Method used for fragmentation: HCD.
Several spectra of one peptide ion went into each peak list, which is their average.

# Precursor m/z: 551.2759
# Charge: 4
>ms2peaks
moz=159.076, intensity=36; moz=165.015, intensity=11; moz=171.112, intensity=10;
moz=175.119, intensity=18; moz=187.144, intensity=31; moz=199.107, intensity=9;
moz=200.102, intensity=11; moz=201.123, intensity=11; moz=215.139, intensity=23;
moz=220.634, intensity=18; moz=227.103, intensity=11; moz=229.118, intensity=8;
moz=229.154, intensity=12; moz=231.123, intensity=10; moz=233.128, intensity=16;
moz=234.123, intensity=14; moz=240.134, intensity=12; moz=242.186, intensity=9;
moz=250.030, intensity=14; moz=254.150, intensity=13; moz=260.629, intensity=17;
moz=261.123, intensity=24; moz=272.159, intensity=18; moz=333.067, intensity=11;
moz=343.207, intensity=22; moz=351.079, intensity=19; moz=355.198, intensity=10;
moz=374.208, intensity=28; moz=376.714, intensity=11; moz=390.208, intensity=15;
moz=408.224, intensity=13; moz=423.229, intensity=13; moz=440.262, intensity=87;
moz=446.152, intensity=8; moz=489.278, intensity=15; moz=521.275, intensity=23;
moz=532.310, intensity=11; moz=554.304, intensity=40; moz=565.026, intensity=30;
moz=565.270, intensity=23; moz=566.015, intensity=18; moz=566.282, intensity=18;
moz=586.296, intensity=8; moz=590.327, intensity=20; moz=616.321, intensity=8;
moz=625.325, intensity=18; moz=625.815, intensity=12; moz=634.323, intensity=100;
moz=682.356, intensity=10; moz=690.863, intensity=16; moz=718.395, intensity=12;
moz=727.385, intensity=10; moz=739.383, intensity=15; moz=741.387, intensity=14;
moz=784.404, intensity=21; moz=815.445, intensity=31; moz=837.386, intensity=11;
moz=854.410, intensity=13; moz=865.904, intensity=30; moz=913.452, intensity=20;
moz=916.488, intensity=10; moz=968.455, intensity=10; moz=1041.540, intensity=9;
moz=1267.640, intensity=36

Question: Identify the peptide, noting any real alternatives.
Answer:
  TGVSAIGC[Dioxidation]TLPEKEGHTVSGAR [90%]
  TGVSALGC[Dioxidation]TLPEKEGHTVSGAR [5%]

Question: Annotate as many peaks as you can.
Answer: {"y12^2": 634.323, "b2": 159.076, "y12": 1267.640, "y10^2": 521.275, "y8": 784.404, "y6": 590.327, "y9": 913.452, "int SAI": 272.159, "y12-H2O^2": 625.325, "y1": 175.119, "y13^2": 690.863, "y4": 390.208, "y5": 489.278, "y14^2": 741.387, "int SAI-H2O": 254.150, "b3-H2O": 240.134, "y12-NH3^2": 625.815, "y13-NH3^2": 682.356, "int PEK": 355.198, "y7": 727.385, "y10": 1041.540}

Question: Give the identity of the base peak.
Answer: m/z 634.323 = y12^2; the last 12 residues (PEKEGHTVSGAR), charge 2+.

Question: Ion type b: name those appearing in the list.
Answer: b2.

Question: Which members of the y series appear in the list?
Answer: y1, y4, y5, y6, y7, y8, y9, y10, y12, y13 and y14.